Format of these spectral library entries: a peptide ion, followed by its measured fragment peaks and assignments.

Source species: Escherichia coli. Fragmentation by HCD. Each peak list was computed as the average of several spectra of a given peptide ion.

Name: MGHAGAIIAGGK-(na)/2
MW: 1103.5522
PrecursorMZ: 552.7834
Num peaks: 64
101.07 6
102.06 5
104.05 15 M immonium
110.07 96 H immonium
120.08 23
129.10 25
130.09 15
136.06 7
136.08 15
138.07 4
147.11 22
158.09 7
167.09 13 int. GH-CO
175.12 27
176.11 4
178.06 7
181.11 11 int. HA-CO
195.09 23 int. GH
201.12 4
204.13 9
209.10 14 int. HA
215.14 6
231.12 9
234.15 4
243.13 5
261.16 8
298.13 5 a3
305.16 15
308.12 9 b3-H2O
310.18 10
316.65 8
326.13 36 b3
332.19 4
354.18 6 y4
369.17 4 a4
373.19 10
394.71 9
397.17 4 b4
405.70 5
408.71 4
423.26 6
458.75 27 y10++
467.26 4 y5
469.74 12
487.26 13 y11++
488.73 5
525.22 5 b6
535.27 6
543.78 4 p-H2O++
580.31 24
632.29 5
651.34 41
708.40 60 y8
745.38 6
761.43 5
779.44 100 y9
788.40 6
816.42 9
845.42 8
873.44 7
916.50 8 y10
930.46 7
973.52 17 y11
976.46 7
Reliability: 0.99

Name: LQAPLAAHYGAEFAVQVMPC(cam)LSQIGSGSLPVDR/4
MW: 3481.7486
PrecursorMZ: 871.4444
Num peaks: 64
101.07 14 Q immonium
104.05 5 M immonium
110.07 4 H immonium
120.08 31 F immonium
129.10 14
130.09 4
131.12 6
136.08 17 Y immonium
143.12 10
147.11 10
169.10 5 int. AP
175.12 33 y1
183.15 6
185.13 5 int. LA
187.14 6
197.13 5 int. PV
199.18 5
200.14 12
215.14 6
216.10 5 int. SQ
225.12 5 b2-NH3
230.09 6 int. PC(cam)-CO
242.15 40 b2
258.09 28 int. PC(cam)
280.16 4
313.19 23 b3
371.17 18 int. PC(cam)L
440.20 12
456.29 6
458.21 6 int. PC(cam)LS
486.27 50 y4
586.27 16 int. PC(cam)LSQ
599.35 6 y5
600.29 5
670.39 13
685.35 16 b13++
686.38 11 y6
699.35 5 int. PC(cam)LSQI
720.87 26 b14++
727.44 16
743.40 17 y7
770.40 10 b15++
778.92 6
793.40 15 y15++
798.47 11
802.36 4
830.43 22 y8
834.43 16 b16++
849.43 13
883.96 18 b17++
887.46 100 y9
945.53 4
962.51 5
1000.54 26 y10
1091.56 4
1129.57 5
1198.61 4 y12-NH3
1199.08 5
1215.63 11 y12
1216.63 11 y12 13C
1222.61 10 b12
1298.64 5 b24++
1440.71 5 b14
1586.77 10
Reliability: 0.99

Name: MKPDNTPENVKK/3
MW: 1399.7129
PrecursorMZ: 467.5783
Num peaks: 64
104.05 9 M immonium
110.07 5
129.10 100 y1-H2O
130.09 6 y1-NH3
147.11 10 y1
171.15 2
175.12 3
183.15 2
185.09 5
185.13 2
186.12 1
199.11 2
200.10 3
213.09 9
215.12 3
216.10 1
227.10 3
228.17 2
230.11 1
234.15 2
237.12 4
243.12 2 b2-NH3
257.20 2 y2-H2O
260.14 5 b2
275.21 6 y2
302.80 2
321.16 2
321.65 2
327.13 10 int. PDN
341.15 8 int. PEN
344.16 2 b6++
357.71 9 y6++
374.28 2 y3
383.16 2
400.18 2
410.17 3
412.22 5
438.20 2
440.22 7 int. PENV
459.25 4
488.32 6 y4
538.27 2
556.28 2
562.29 4 y10-H2O++
568.31 3 int. PENVK
569.24 2 b5-NH3
571.30 13 y10++
586.27 2 b5
586.32 2
599.35 2 y5-H2O
617.36 5 y5
620.30 2
635.35 2 y11++
696.41 2 y6-H2O
707.36 8
714.42 30 y6
733.39 3
737.35 2
806.43 5
815.46 3 y7
911.50 1 y8-H2O
929.51 5 y8
1027.52 2 y9-NH3
1044.54 6 y9
Reliability: 0.99